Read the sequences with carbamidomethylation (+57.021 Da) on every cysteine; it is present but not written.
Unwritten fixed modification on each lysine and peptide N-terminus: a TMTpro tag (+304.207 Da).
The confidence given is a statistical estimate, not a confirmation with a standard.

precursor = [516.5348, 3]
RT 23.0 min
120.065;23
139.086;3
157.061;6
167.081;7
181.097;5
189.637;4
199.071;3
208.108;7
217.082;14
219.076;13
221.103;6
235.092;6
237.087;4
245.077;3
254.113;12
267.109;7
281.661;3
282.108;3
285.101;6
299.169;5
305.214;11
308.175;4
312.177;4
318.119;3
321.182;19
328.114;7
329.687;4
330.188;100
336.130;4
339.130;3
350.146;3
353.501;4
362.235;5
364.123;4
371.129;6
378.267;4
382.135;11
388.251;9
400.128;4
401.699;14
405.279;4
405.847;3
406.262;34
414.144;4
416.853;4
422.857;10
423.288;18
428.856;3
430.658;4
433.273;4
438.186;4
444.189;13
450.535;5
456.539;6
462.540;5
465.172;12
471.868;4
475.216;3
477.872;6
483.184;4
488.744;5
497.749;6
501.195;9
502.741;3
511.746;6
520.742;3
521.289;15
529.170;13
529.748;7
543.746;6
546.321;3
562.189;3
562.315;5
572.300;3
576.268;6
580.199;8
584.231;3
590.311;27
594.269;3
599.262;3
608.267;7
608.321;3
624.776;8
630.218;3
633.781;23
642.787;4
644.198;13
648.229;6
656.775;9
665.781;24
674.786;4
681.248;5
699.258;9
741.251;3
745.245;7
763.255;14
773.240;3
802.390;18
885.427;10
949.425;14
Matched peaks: 406.262 b1, 590.311 b3-H3PO4, 665.781 b9-H3PO4^2+, 120.065 y1, 802.390 b5-H3PO4, 521.289 b2, 763.255 y6, 949.425 b6-H3PO4, 217.082 y2-H2O, 529.170 int. DM(ox)HE, 465.172 y8-H3PO4^2+, 305.214 intact tag, 382.135 y6^2+, 699.258 y6-CH4SO, 501.195 y4, 608.267 b8-H3PO4^2+, 745.245 y6-H2O, 648.229 y5, 543.746 b7-H3PO4^2+, 235.092 y2, 378.267 a1, 483.184 y4-H2O, 430.658 y7^2+, 400.128 int. DM(ox)H, 414.144 int. M(ox)HE, 741.251 int. PDM(ox)HED, 630.218 y5-H2O, 584.231 y5-CH4SO
Suggested sequence: TDS(ph)PDM(ox)HEDT (confidence 99%)
Modified residues: phosphorylation on S3 and oxidation on M6; Matched intensity: 37%; Protein match: DET1- and DDB1-associated protein 1 (DDA1, Q9BW61); Location: 93-102; Precursor neutral mass: 1546.583 Da; Order not shown by the fragments: H7-E8

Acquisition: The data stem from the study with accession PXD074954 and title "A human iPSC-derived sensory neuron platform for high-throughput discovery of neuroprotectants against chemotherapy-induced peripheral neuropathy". Sample: Homo sapiens. Sample conditions: run type: fraction series; extract: Fe-NTA phosphopeptide enrichment; fraction: 5. Digested with trypsin. Data were collected with HCD fragmentation on Orbitrap Ascend.